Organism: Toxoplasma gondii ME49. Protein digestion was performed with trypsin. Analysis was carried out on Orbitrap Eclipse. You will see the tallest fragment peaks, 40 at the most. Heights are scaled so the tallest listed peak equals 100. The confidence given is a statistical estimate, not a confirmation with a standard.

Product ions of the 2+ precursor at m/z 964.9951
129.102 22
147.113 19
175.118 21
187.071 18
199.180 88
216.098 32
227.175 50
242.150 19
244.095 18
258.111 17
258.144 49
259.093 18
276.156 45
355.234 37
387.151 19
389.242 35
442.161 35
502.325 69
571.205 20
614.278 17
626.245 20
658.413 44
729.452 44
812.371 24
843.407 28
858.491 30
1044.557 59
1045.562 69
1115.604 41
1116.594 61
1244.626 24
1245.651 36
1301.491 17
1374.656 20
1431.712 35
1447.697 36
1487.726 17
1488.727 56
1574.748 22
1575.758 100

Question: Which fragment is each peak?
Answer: 147.113 y1, 276.156 y2, 389.242 y3, 502.325 y4, 658.413 y6, 729.452 y7, 858.491 y8, 1044.557 y10, 1115.604 y11, 1244.626 y12, 1487.726 y15, 1574.748 y16, 227.175 b2, 355.234 b3, 129.102 y1-H2O, 258.144 y2-H2O, 843.407 y17-NH3 2+, 199.180 a2, 187.071 GE internal, 216.098 QS internal, 242.150 LQ internal, 244.095 GGE internal, 258.111 EAG internal, 259.093 EE internal, 387.151 GEEA internal, 1045.562 y10 isotope

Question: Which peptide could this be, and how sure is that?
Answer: LLQSGGEEAGEEAGVLLEK
Certainty: 99%

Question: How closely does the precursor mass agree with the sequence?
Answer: m/z (calc) = 964.9942; error = +0.9 ppm.

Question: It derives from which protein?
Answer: Uncharacterized protein (TGME49_269290, S8GIN8), residues 2465 to 2483.